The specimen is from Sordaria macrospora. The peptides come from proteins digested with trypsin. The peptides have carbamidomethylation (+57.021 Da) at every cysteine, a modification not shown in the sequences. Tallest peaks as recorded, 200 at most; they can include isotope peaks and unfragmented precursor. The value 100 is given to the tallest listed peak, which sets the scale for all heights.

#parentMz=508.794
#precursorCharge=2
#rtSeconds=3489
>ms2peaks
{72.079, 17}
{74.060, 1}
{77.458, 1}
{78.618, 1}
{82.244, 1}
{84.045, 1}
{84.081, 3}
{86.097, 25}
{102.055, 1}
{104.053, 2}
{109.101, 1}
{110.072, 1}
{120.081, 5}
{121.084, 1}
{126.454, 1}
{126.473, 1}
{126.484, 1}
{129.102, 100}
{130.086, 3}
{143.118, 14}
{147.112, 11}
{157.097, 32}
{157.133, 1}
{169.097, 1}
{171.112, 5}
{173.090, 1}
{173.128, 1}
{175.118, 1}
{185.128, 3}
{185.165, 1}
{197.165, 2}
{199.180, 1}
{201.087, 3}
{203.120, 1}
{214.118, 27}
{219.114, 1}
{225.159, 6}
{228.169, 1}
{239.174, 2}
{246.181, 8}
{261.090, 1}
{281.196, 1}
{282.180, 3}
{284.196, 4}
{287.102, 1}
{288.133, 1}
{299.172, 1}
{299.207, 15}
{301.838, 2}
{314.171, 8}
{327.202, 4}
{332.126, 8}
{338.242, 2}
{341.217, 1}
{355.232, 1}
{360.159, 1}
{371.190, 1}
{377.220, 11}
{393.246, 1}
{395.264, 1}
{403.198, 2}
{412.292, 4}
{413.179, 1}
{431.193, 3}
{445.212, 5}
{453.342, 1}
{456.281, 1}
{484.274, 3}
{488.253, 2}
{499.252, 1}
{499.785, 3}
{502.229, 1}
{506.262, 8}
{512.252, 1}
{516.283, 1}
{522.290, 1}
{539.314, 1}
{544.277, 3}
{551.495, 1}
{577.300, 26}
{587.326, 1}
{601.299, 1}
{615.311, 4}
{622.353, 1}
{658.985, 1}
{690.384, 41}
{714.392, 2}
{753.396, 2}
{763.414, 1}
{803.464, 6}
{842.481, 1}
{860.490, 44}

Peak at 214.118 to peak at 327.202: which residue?
Between the peaks lies a gap of 113.084, matching leucine or isoleucine (L/I), for which the residue mass is 113.084.

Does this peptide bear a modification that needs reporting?
No.

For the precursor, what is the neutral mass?
Taking the proton mass 1.00728 off the m/z and then multiplying by 2 gives 1015.573 Da.

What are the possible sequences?
GVGLLAEMVK, probability 99%

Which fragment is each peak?
129.102 -> a2, 860.490 -> y8, 690.384 -> y6, 157.097 -> b2, 214.118 -> b3, 577.300 -> y5, 86.097 -> Imm-L/I, 72.079 -> Imm-V, 299.207 -> a4, 143.118 -> int GL-CO, 377.220 -> y3, 147.112 -> y1, 506.262 -> y4, 246.181 -> y2, 332.126 -> int AEM, 314.171 -> int LAE, 803.464 -> y7, 445.212 -> int LAEM, 171.112 -> int GL, 284.196 -> int GLL, 327.202 -> b4, 130.086 -> y1-NH3, 185.128 -> int LA, 431.193 -> int AEMV, 84.081 -> Imm-K-NH3, 201.087 -> int AE, 499.785 -> prec-H2O++, 104.053 -> Imm-M, 753.396 -> b8-H2O, 488.253 -> y4-H2O, 261.090 -> int EM, 355.232 -> int GLLA, 157.133 -> int LA-CO, 622.353 -> b7-H2O, 360.159 -> int EMV, 102.055 -> Imm-E, 842.481 -> y8-H2O, 228.169 -> y2-H2O, 173.090 -> int AE-CO, 84.045 -> Imm-E-H2O